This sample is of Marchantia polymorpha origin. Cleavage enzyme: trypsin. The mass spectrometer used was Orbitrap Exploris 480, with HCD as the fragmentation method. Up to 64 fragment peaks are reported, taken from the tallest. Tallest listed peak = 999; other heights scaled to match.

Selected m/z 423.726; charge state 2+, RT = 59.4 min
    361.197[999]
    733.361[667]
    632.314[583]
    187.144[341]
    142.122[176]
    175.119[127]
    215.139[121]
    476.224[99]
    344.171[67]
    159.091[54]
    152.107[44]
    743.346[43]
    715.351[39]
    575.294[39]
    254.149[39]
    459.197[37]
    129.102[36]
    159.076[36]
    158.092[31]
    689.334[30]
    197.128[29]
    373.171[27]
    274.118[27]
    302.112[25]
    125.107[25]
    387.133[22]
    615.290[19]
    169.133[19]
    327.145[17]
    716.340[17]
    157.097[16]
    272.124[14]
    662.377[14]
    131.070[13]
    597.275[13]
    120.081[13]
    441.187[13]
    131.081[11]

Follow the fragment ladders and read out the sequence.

At charge 2+, a precursor m/z of 423.726 gives a neutral mass of 845.437 Da.

y-ion series, C-terminus onward, starting at 19.018 (water plus a proton):
y1 175.119: +156.101 = R
y2 361.197: +186.078 = W
y3 476.224: +115.027 = D
y4 575.294: +99.070 = V
y5 632.314: +57.020 = G
y6 733.361: +101.047 = T
Spacing between the final y ion and MH+: 113.08 = L/I

This spectrum was matched to ITGVDWR, which has a computed mass of 845.440 Da. These steps cannot tell L from I.

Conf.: 99%
What each peak is:
175.119,y1 +R
361.197,y2 +W
476.224,y3 +D
575.294,y4 +V
632.314,y5 +G
733.361,y6 +T
215.139,b2 +IT
158.092,y1-NH3
344.171,y2-NH3
459.197,y3-NH3
615.290,y5-NH3
715.351,y6-H2O
716.340,y6-NH3
197.128,b2-H2O
254.149,b3-H2O
187.144,a2
129.102,int(GV-CO)
131.081,int(TG-CO)
157.097,int(GV)
159.076,int(TG)
272.124,int(GVD)
274.118,int(DW-CO)
302.112,int(DW)
373.171,int(TGVD)
159.091,imm W